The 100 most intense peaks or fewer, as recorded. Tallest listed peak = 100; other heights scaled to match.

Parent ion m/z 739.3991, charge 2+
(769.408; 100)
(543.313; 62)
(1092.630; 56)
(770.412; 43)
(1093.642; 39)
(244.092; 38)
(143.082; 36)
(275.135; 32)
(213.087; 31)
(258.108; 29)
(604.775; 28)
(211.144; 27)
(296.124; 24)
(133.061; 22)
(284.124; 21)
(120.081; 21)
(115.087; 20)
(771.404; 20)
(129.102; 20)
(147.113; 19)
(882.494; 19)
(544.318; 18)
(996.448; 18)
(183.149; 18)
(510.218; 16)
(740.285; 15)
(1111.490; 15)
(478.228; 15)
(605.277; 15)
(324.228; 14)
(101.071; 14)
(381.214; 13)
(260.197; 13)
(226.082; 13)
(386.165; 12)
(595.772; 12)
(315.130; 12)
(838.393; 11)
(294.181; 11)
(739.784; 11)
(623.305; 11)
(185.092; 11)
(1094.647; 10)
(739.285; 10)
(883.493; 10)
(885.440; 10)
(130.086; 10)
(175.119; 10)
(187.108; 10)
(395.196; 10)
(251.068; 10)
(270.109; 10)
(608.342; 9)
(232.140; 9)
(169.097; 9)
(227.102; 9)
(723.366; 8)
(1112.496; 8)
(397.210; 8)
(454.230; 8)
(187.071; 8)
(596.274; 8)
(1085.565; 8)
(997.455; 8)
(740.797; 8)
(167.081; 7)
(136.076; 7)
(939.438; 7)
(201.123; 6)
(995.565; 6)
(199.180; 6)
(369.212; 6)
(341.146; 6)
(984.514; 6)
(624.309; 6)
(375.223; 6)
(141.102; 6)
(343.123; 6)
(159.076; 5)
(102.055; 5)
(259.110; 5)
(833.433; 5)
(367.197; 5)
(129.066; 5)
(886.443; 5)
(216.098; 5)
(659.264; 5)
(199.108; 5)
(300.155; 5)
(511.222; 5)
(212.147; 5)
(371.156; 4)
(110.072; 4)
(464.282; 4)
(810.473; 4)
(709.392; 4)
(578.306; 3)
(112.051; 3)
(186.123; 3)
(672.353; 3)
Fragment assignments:
* 147.113 = y1 +K
* 260.197 = y2 +I
* 375.223 = y3 +D
* 543.313 = y5 +PA
* 672.353 = y6 +E
* 769.408 = y7 +P
* 882.494 = y8 +L
* 1092.630 = y10 +PL
* 143.082 = b2 +AA
* 258.108 = b3 +D
* 386.165 = b4 +Q
* 709.392 = b7 +PLL
* 129.102 = y1-18
* 130.086 = y1-17
* 1085.565 = b11-18
* 115.087 = a2
* 284.124 = int. PAD
* 300.155 = int. ADI
* 315.130 = int. ADQ
* 324.228 = int. PLL
* 341.146 = int. DQP
* 397.210 = int. PADI
* 454.230 = int. DQPL
* 510.218 = int. PEPAD
* 623.305 = int. PEPADI
* 101.071 = Q immonium
* 102.055 = E immonium
* 259.110 = b3 M+1
* 511.222 = int. PEPAD M+1
* 544.318 = y5 M+1
* 624.309 = int. PEPADI M+1
* 770.412 = y7 M+1
* 883.493 = y8 M+1
* 1093.642 = y10 M+1
* 1094.647 = y10 M+2
Assignment: AADQPLLPEPADIK - 0.99
Elemental formula: C66H108N16O22
Backbone bonds with an ion: 10 of 13
From protein: Uncharacterized protein (D9Q98_000546, A0A9D4TZA8)
Protein positions: 333-346
Organism: Chlorella vulgaris
Measured neutral mass: 1476.784 Da
Order taken from the database: P5-L6, P10-A11

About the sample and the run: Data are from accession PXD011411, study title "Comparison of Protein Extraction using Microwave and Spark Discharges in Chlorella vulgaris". In terms of species, the sample is from Chlorella vulgaris. Conditions of this sample: material: whole cells; treatment: spark discharge; extract: pellet; time: directly processed. Peptides were generated by digestion with trypsin. The mass spectrometer used was Q Exactive, with HCD as the fragmentation method.